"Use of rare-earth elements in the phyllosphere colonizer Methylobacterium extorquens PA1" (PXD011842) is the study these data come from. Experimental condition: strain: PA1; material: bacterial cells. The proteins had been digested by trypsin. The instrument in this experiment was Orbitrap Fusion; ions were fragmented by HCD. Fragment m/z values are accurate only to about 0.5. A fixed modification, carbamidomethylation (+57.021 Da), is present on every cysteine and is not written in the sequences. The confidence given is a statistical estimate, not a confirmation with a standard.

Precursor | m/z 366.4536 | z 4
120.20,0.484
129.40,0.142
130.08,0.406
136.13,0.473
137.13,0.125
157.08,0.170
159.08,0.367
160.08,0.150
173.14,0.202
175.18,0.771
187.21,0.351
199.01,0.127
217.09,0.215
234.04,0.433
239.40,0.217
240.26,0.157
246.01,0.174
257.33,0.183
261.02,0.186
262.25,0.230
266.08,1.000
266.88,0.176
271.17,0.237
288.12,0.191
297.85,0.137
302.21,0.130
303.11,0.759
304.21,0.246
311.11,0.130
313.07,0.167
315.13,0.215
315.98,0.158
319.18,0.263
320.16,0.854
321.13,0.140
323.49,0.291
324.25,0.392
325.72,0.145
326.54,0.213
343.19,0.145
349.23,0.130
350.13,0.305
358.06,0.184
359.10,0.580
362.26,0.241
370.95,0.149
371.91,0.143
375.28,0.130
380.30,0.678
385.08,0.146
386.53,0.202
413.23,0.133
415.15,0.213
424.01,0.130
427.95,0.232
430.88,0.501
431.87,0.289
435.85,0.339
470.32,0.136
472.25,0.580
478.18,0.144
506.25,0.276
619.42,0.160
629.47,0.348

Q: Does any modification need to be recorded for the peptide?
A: Nope.

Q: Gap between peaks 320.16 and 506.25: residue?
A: The interval measures 186.09 and matches tryptophan (W), residue mass 186.08.

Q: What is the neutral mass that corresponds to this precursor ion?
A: Computed: 1461.785 Da. Method: (m/z − 1.00728) × 4.

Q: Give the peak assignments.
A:
- y1 +R, 175.18
- y6(2+), 380.30
- y7(2+) +T, 430.88
- b2 +YR, 320.16
- b3 +W, 506.25
- a3, 478.18
- b2-18 or b4(2+), 302.21
- immonium Y, 136.13
- immonium W, 159.08

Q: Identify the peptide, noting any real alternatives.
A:
#1 YRWPTIDVTRR [99%]